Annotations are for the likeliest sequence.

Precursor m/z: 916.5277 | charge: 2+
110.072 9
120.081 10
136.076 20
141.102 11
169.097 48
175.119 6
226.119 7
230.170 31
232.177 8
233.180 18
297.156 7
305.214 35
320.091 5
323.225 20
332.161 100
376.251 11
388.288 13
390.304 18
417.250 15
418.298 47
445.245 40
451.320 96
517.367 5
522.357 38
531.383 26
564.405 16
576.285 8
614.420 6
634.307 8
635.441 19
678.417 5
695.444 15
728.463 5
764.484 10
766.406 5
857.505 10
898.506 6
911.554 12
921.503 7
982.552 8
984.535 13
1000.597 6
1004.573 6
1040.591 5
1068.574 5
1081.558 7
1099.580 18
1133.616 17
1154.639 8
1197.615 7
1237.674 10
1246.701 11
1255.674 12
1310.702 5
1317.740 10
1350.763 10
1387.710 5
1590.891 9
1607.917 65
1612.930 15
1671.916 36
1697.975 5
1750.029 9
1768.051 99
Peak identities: 451.320 [y1+ +K[+304.2071]]; 522.357 [y2+ +A]; 635.441 [y3+ +L]; 764.484 [y4+ +E]; 911.554 [y5+ +F]; 1040.591 [y6+ +E]; 1154.639 [y7+ +N]; 418.298 [b1+ +[+304.2071]-L]; 531.383 [b2+ +L]; 678.417 [b3+ +M[+15.9949]]; 921.503 [b5+ +NE]; 1068.574 [b6+ +F]; 1197.615 [b7+ +E]; 1310.702 [b8+ +L]; 1237.674 [y8-CH4SO+]; 1350.763 [y9-CH4SO+]; 614.420 [b3-CH4SO+]; 728.463 [b4-CH4SO+]; 857.505 [b5-CH4SO+]; 1004.573 [b6-CH4SO+]; 1133.616 [b7-CH4SO+]; 1246.701 [b8-CH4SO+]; 1317.740 [b9-CH4SO+]; 390.304 [a1+]; 120.081 [Imm-F]; 305.214 [intact tag]
Sequence: [+304.2071]-LLM[+15.9949]NEFELAK[+304.2071]
Match confidence: very strong, 99%
Modified residues: a TMTpro tag on the N-terminus, oxidation on M3 and a TMTpro tag on K10 | Theoretical neutral mass: 1831.0411 Da | Error: -0.1 ppm | Matched intensity: 37% | From protein: peptidylprolyl isomerase (FKBP5, A0A9F2KWK2) | Residues whose order the peaks leave open: none

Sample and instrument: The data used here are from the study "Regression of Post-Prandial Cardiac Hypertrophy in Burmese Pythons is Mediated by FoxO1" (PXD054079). This sample is of Python bivittatus origin. The sample: material: heart ventricle tissue; mixed: pooled feeding timepoints (TMT multiplex). Proteins were digested with trypsin. Mass spectrometer used: Q Exactive HF-X. These are deconvoluted peaks, so an ion of higher charge, the precursor included, can appear at its 1+ m/z.